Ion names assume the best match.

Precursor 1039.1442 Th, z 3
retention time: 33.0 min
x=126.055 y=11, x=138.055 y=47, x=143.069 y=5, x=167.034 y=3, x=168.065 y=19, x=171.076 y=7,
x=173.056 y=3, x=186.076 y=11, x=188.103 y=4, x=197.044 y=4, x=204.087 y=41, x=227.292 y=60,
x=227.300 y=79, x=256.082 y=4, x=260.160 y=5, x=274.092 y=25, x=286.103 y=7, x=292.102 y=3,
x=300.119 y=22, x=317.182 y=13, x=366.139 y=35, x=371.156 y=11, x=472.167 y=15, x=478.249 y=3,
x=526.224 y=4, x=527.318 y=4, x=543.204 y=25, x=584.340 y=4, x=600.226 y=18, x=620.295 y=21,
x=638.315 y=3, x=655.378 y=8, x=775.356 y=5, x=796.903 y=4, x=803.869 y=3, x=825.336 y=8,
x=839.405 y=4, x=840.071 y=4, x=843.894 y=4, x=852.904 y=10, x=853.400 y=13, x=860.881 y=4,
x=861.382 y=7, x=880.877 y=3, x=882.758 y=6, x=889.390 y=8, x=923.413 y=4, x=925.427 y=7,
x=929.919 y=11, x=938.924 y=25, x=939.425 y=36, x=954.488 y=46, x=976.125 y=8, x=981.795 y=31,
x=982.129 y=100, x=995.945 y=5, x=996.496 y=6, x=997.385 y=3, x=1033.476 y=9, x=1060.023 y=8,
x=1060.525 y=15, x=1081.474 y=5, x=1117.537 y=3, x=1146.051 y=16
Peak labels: 260.160: y2 +P(+15.99)K; 317.182: y3 +G; 527.318: y5 +PI; 584.340: y6 +G; 655.378: y7 +A; 954.488: y10 +P(+15.99)GE; 620.295: y13²⁺ +P(+15.99)GD; 1060.023: y22²⁺; 1117.537: y23²⁺ +D; 1146.051: y24²⁺ +G; 981.795: y31³⁺; 173.056: b2 +GD; 286.103: b3 +P(+15.99); 472.167: b5 +GE; 543.204: b6 +A; 600.226: b7 +G; 825.336: b9 +PQ; 997.385: b11 +GD; 860.881: b18²⁺; 889.390: b19²⁺ +G; 938.924: b20²⁺ +V; 1081.474: b23²⁺ +P(+15.99)GD; 880.877: b19-NH3²⁺; 929.919: b20-H2O²⁺; 1033.476: precursor-NH3³⁺; 300.119: internal P(+15.99)GE; 371.156: internal P(+15.99)GEA; 526.224: internal PQGDQ; 861.382: b18²⁺ M+1; 939.425: b20²⁺ M+1; 982.129: y31³⁺ M+1; 1060.525: y22²⁺ M+1
Putative IDs:
1. GDP(+15.99)GEAGPQGDQGREGPVGVP(+15.99)GDP(+15.99)GEAGPIGP(+15.99)K | medium
Observed mass: 3114.411 Da

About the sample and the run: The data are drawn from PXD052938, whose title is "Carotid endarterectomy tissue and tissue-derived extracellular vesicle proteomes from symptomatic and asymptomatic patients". Species sampled: Homo sapiens. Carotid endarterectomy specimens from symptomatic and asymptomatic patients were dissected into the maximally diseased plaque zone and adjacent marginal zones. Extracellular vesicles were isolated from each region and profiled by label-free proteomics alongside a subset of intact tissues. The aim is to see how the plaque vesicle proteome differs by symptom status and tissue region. The protein sample was treated with trypsin for digestion. Recorded with HCD fragmentation (instrument: Orbitrap Exploris 480).